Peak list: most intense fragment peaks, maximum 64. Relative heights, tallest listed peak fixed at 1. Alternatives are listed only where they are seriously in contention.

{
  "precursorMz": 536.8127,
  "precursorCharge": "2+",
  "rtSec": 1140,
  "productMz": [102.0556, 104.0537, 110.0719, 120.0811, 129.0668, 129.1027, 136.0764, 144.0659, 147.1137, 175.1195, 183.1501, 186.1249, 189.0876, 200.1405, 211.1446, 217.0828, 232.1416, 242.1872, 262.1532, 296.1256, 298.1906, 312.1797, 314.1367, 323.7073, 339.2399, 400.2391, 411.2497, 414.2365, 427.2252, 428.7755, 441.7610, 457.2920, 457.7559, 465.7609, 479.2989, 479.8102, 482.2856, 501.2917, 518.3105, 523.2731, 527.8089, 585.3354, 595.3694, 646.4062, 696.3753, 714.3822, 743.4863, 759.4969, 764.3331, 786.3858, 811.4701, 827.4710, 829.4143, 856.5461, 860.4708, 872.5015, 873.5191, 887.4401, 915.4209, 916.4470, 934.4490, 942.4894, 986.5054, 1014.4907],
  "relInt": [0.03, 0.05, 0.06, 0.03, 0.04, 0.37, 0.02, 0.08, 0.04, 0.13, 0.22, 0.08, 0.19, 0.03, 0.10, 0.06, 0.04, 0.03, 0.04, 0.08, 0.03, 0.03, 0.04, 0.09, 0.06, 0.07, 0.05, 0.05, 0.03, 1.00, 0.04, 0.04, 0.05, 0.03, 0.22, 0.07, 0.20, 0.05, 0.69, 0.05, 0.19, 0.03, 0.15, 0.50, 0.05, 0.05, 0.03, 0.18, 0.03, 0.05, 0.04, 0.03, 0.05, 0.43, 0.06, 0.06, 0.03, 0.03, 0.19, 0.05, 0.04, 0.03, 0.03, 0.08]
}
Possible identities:
1. DTPIKPVFR (prob. 50%)
2. DTPLKPVFR (prob. 50%)
Mass alone cannot separate the I and L versions.
Peak assignments (best match): 120.0811: imm(F), 175.1195: y1, 183.1501: internal PI-CO, 189.0876: a2, 211.1446: internal PI, 217.0828: b2, 242.1872: internal IK, 296.1256: b3-H2O, 314.1367: b3, 323.7073: y5^2, 339.2399: internal PIK, 427.2252: b4, 428.7755: y7^2, 479.2989: y8^2, 518.3105: y4, 527.8089: precursor-H2O^2, 646.4062: y5, 759.4969: y6, 856.5461: y7

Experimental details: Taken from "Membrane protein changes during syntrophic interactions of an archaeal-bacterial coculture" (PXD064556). Organisms in this study: Nitratidesulfovibrio vulgaris str. Hildenborough and Methanococcus maripaludis S2. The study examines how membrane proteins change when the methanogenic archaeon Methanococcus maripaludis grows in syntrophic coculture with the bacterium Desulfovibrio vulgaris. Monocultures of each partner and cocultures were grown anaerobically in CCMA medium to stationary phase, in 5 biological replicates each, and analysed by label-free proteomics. Sample conditions: material: whole cells; medium: CCMA medium, anaerobic, 37 °C; time: stationary phase. Digestion was done with trypsin. Precursors were fragmented using HCD; instrument: Orbitrap Exploris 480.